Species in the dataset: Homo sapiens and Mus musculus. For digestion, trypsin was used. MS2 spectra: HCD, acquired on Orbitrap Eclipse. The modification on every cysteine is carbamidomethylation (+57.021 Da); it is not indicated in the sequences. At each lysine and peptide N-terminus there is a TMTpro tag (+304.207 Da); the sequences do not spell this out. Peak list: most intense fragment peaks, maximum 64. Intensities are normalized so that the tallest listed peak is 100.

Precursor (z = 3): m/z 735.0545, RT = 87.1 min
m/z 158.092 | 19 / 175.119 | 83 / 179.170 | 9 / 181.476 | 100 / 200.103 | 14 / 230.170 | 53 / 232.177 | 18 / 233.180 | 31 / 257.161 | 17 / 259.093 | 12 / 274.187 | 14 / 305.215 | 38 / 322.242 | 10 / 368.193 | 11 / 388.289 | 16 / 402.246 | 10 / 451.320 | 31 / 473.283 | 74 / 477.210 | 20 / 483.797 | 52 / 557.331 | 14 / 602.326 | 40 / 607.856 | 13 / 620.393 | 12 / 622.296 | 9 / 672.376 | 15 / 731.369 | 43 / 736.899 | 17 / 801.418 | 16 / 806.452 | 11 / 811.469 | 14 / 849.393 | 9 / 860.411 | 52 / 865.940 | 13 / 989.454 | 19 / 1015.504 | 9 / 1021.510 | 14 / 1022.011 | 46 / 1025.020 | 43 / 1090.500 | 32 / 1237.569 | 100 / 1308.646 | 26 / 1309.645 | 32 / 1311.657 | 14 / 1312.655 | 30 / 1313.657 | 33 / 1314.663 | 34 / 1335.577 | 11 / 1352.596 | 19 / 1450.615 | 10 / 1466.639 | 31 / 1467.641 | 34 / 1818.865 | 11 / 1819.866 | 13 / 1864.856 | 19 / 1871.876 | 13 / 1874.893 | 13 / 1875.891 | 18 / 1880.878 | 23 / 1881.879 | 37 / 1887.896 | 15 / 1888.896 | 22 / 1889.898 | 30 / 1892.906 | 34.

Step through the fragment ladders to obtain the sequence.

For precursor m/z 735.0545 and charge 3+: neutral mass 2202.142 Da.

Take water plus a proton (19.018) as the start and read the y series from the C-terminus:
y1 175.119: +156.101 = R
y2 274.187: +99.068 = V
y3 402.246: +128.059 = Q
y4 473.283: +71.037 = A
y5 602.326: +129.043 = E
y6 731.369: +129.043 = E
y7 860.411: +129.042 = E
y8 989.454: +129.043 = E
y9 1090.500: +101.046 = T
y10 1237.569: +147.069 = F
y11 1352.596: +115.027 = D
y12 1466.639: +114.043 = N
End of the y ladder to MH+: 736.51 = K(+304.21) with the terminal +304.21

Match = KNDFTEEEEAQVR, mass (calc.) = 2202.141 Da.

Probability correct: 0.99
Marked peaks: 1237.569 is y10; 175.119 is y1; 473.283 is y4; 860.411 is y7; 483.797 is b3++; 731.369 is y6; 602.326 is y5; 305.215 is intact tag; 1467.641 is y12 13C; 1090.500 is y9; 1466.639 is y12; 989.454 is y8; 1352.596 is y11; 158.092 is y1-NH3; 736.899 is b7++; 257.161 is y2-NH3; 801.418 is b8++; 672.376 is b6++; 557.331 is b4++; 274.187 is y2; 200.103 is int(AQ); 865.940 is b9++; 607.856 is b5++; 259.093 is int(EE); 1335.577 is y11-NH3; 402.246 is y3